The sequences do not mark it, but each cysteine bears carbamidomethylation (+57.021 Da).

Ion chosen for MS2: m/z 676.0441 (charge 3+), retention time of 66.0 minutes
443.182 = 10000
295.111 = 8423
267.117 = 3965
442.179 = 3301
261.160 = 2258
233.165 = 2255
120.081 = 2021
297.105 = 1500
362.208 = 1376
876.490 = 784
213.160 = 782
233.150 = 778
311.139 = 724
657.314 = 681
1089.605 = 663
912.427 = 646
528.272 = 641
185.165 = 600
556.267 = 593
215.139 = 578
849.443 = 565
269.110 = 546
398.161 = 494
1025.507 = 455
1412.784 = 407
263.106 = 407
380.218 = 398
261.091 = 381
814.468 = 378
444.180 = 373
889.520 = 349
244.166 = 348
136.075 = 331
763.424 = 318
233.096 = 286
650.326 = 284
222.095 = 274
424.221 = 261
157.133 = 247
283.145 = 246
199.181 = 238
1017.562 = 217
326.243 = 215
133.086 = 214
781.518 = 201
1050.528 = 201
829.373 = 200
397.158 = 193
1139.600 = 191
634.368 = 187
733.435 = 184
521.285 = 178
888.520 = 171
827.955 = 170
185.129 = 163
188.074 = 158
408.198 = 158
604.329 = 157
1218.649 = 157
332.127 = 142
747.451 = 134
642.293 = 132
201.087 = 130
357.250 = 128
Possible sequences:
1. ALVGSVLAAQTNSPIALTDGK 0.30
2. TPLSILKDKDLVGILSGCP 0.10
Precursor neutral mass: 2025.110 Da
Ions assigned, taking the likeliest candidate: 604.33 y6, 814.47 y8, 185.13 b2, 157.13 a2

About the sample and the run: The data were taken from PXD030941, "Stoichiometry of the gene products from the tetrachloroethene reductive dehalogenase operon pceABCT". Cleaved with trypsin. Spectrometer: Orbitrap Exploris 480.